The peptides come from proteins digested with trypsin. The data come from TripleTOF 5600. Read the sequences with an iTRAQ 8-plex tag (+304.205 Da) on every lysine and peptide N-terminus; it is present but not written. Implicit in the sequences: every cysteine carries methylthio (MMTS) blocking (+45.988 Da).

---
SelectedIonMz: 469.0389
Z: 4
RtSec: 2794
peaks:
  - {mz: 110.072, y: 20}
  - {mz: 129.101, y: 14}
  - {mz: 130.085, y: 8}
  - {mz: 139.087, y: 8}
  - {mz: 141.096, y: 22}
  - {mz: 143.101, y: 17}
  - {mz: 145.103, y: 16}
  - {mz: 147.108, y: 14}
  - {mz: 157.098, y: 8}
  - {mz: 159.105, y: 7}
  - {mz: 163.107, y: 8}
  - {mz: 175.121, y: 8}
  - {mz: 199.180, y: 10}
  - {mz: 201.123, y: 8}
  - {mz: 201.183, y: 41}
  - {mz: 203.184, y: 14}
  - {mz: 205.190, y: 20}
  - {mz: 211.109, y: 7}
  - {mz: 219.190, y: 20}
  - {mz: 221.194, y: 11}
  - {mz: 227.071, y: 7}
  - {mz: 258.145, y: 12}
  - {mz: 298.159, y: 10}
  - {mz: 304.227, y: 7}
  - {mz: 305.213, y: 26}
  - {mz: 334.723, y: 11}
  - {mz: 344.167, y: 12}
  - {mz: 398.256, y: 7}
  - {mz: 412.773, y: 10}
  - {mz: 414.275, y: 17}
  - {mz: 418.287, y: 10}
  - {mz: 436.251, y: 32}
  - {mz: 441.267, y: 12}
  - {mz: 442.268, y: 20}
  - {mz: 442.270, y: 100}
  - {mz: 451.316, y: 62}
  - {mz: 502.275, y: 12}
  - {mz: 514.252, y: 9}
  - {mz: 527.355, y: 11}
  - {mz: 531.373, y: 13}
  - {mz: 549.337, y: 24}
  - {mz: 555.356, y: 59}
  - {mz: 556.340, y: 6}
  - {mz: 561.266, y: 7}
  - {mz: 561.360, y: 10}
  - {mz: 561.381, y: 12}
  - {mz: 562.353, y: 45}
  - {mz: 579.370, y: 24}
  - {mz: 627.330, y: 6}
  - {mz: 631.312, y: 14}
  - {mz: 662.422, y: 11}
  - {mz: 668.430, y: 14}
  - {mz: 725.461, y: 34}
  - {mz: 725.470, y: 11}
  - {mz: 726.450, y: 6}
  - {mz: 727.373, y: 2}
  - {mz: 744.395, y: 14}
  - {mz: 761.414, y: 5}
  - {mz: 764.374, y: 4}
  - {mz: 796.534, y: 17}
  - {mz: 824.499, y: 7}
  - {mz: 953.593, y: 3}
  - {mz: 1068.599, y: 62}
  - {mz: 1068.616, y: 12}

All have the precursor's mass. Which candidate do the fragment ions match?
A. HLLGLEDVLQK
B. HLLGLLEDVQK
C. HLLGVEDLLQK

C (HLLGVEDLLQK). Number of matched b and y ions: 7 for A, 7 for B and 9 for C.

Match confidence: 0.99
Ions assigned:
  110.072 H immonium
  129.101 int(GV-CO)
  157.098 int(GV)
  305.213 tag ion
  334.723 b3++
  412.773 b5++
  414.275 a1
  442.270 b1
  451.316 y1
  527.355 a2
  555.356 b2
  562.353 y2-NH3
  579.370 y2
  668.430 b3
  725.461 b4
  1068.599 b7